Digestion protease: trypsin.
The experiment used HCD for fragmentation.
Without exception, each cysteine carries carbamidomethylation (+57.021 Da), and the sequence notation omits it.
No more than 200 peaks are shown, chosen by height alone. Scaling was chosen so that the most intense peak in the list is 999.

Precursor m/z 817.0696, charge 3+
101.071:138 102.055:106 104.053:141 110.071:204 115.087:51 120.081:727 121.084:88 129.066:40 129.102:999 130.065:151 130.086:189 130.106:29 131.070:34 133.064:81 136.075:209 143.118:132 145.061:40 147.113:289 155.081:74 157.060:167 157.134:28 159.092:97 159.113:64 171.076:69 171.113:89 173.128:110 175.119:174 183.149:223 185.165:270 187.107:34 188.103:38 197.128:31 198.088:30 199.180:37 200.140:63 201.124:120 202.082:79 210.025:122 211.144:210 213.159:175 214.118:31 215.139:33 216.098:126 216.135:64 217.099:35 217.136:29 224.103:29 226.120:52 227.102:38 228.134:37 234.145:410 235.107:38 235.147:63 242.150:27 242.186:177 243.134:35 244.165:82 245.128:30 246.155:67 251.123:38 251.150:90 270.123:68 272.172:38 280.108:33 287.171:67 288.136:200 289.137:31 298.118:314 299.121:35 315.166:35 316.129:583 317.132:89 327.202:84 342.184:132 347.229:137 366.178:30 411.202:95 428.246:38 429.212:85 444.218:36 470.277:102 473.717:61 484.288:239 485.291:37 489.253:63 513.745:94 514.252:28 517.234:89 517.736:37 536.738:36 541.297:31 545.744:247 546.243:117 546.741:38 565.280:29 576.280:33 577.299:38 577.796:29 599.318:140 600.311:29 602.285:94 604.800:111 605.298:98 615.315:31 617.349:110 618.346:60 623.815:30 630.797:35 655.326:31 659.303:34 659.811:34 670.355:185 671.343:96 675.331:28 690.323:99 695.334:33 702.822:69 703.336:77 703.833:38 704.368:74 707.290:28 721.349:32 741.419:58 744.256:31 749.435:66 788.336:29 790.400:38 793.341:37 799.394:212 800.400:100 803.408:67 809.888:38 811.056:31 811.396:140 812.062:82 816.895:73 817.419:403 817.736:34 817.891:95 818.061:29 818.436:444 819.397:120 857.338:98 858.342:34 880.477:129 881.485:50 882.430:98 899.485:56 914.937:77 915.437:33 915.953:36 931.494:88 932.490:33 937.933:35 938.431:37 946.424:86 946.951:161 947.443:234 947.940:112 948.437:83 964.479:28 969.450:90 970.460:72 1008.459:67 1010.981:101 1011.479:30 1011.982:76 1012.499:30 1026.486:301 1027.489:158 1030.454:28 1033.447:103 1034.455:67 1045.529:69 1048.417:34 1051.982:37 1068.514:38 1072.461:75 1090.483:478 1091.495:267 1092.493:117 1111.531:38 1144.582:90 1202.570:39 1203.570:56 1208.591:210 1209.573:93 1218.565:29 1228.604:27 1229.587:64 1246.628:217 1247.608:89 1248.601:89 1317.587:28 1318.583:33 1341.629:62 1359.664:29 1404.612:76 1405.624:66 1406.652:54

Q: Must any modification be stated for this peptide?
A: Yes, the peptide carries oxidation on M15.

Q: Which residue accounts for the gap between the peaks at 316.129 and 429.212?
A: Spacing 113.083 -> leucine or isoleucine (L/I), residue mass 113.084.

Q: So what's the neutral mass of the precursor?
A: Mass (neutral) 2448.187 Da, computed as (m/z − 1.00728) × 3.

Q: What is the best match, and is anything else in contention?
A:
1. EWIKPIMFSGGIGSM[Oxidation]EADHISK (99%)

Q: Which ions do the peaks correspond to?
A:
102.055	a1
104.053	immonium M
110.071	immonium H
120.081	immonium F
121.084	immonium F iso1
129.102	y1-18
130.086	y1-17
130.106	y1-18 iso1
143.118	internal-GI-28
145.061	internal-SG
147.113	y1
159.092	immonium W
171.113	internal-GI
173.128	internal-IS-28
183.149	internal-PI-28
201.124	internal-IS
202.082	internal-SGG
211.144	internal-PI
216.135	y2-18
217.099	internal-FS-18
228.134	internal-GGI
234.145	y2
235.107	internal-FS
235.147	y2 iso1
242.186	internal-IK
251.150	internal-HI
288.136	a2
289.137	a2 iso1
298.118	b2-18
299.121	b2-18 iso1
315.166	internal-SGGI
316.129	b2
317.132	b2 iso1
342.184	internal-PIM
347.229	y3
366.178	internal-DHI
411.202	b3-18
429.212	b3
470.277	internal-KPIM
473.717	y8(2+)
484.288	y4
485.291	y4 iso1
489.253	internal-PIMF
513.745	y10-64(2+)
517.234	y9(2+)
517.736	y9(2+) iso1
536.738	y10-18(2+)
545.744	y10(2+)
546.243	y10(2+) iso1
546.741	y10(2+) iso2
599.318	y5
602.285	y11(2+)
623.815	b11(2+)
630.797	y12(2+)
659.303	y13(2+)
659.811	y13(2+) iso1
670.355	y6
702.822	y14(2+)
749.435	b6-18
799.394	y7
800.400	y7 iso1
811.056	p-18(3+)
811.396	p-17(3+)
880.477	b7-18
881.485	b7-18 iso1
882.430	y8-64
937.933	y18-18(2+)
938.431	y18-18(2+) iso1
946.424	y8
946.951	y18(2+)
1026.486	y10-64
1027.489	y10-64 iso1
1051.982	b19(2+)
1072.461	y10-18
1090.483	y10
1091.495	y10 iso1
1092.493	y10 iso2
1203.570	y11
1228.604	b11-18
1229.587	b11-17
1246.628	b11